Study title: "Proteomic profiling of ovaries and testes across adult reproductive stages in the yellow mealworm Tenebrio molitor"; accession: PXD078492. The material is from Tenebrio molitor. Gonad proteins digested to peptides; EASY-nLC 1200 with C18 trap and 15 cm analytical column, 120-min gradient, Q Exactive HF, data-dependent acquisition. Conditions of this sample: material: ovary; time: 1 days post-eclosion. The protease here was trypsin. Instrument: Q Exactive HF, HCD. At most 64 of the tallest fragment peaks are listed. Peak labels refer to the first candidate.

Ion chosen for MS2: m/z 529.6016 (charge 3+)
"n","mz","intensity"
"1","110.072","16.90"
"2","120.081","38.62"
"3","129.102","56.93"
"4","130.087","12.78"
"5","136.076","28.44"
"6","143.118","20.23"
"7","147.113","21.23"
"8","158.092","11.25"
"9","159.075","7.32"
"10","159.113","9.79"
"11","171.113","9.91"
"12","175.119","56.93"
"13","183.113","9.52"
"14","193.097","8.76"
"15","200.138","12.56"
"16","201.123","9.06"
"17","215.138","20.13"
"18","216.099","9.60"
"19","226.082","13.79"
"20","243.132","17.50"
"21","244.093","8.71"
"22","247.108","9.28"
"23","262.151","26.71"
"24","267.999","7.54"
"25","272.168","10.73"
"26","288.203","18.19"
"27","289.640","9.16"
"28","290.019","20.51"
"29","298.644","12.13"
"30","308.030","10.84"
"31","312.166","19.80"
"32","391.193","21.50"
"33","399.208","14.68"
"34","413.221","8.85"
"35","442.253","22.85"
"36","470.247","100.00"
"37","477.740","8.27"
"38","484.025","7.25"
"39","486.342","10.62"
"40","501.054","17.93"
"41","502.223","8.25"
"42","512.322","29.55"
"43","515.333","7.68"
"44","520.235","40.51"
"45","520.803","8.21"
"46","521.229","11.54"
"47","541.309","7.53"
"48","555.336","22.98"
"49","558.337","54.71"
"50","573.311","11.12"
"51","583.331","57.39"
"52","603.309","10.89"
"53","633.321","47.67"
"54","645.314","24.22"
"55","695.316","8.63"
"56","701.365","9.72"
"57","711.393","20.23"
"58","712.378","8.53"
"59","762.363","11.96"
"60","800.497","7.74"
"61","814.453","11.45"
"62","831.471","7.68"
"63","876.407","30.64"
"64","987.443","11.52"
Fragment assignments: {"y1": 175.119, "y2": 262.151, "y3": 391.193, "y4": 520.235, "y5": 633.321, "y6": 762.363, "y7": 876.407, "b3": 399.208, "b4": 470.247, "b5": 583.331, "b6": 711.393, "b7^2+": 413.221, "b8^2+": 477.740, "y1-NH3": 158.092, "y4-H2O": 502.223, "y8-NH3": 987.443, "a4": 442.253, "a5": 555.336}
Sequences that fit: {"(cam)-RANALQNELEESR": 0.70}
Observed mass: 1585.783 Da